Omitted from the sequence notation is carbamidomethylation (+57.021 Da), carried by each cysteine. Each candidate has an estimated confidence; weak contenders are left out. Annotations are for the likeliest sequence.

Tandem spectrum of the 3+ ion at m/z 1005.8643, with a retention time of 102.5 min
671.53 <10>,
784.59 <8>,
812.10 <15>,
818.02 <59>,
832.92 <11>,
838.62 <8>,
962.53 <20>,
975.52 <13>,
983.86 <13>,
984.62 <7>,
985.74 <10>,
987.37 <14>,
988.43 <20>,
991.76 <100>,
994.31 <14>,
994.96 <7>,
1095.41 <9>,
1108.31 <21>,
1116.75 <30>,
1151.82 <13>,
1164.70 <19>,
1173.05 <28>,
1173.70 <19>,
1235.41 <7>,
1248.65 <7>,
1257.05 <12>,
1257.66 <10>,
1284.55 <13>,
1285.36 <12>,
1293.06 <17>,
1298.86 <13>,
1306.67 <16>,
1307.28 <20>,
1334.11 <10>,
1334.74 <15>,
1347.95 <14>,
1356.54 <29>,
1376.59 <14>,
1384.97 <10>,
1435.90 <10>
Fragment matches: 818.02: y24(3+) | 1116.75: b21(2+) | 1356.54: b26(2+) | 1173.05: b22(2+) | 1306.67: b25(2+) | 1257.05: b24(2+) | 1334.11: y26(2+) | 1384.97: y27(2+) or b27(2+) | 671.53: y7 | 784.59: y8
Match: [+43.0058]-GFTTDIGGRTSHSAIMARSLEIPAVVGTK
Reliability: long shot, 30%
Alternatives: n/a
Precursor neutral mass: 3014.571 Da

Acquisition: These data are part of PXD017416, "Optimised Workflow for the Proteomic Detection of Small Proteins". The sample originates from Bacillus subtilis subsp. subtilis str. 168. Recorded for this sample: strain: 168 trp+; material: cells; extract: Lys-C digest; method: LTQ Orbitrap Elite, CID. Ions fragmented via CID. MS2 resolution: low (0.5 m/z tolerance).